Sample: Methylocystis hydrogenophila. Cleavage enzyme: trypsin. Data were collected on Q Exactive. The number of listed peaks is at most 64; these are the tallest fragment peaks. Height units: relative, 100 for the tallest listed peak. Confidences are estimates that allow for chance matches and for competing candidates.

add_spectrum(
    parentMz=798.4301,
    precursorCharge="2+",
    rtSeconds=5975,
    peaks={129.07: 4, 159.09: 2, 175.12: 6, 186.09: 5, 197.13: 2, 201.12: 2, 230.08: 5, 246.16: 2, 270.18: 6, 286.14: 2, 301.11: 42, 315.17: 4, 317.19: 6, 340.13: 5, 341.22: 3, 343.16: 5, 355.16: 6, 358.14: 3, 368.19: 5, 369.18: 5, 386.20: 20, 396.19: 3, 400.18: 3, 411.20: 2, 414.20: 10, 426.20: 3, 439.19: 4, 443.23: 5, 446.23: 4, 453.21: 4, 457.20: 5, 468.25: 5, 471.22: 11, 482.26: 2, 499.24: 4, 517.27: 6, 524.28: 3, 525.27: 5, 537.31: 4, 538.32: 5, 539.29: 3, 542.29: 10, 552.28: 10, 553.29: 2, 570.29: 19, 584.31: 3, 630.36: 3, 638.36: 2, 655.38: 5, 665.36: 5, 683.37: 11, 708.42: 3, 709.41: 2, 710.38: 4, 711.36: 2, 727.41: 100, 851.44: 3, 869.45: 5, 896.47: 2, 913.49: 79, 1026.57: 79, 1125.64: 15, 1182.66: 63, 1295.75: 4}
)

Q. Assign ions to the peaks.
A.
| m/z | ion |
|---|---|
| 129.07 | b2 |
| 159.09 | imm. W |
| 175.12 | y1 |
| 186.09 | b3 |
| 230.08 | internal GGD |
| 246.16 | y2 |
| 270.18 | internal IGV |
| 286.14 | internal GDI |
| 301.11 | b4 |
| 317.19 | y3 |
| 343.16 | internal GGDI |
| 386.20 | a5 |
| 396.19 | b5-H2O |
| 414.20 | b5 |
| 443.23 | a6 |
| 446.23 | y4 |
| 453.21 | b6-H2O |
| 471.22 | b6 |
| 482.26 | internal PIAEA |
| 517.27 | y5 |
| 542.29 | a7 |
| 552.28 | b7-H2O |
| 570.29 | b7 |
| 630.36 | y6 |
| 655.38 | a8 |
| 665.36 | b8-H2O |
| 683.37 | b8 |
| 710.38 | y7-NH3 |
| 727.41 | y7 |
| 851.44 | b9-H2O |
| 869.45 | b9 |
| 913.49 | y8 |
| 1026.57 | y9 |
| 1125.64 | y10 |
| 1182.66 | y11 |
| 1295.75 | y12 |

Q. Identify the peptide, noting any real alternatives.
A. AGGDIGVLWPIAEAAR (prob. 99%)

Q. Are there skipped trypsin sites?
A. No missed sites.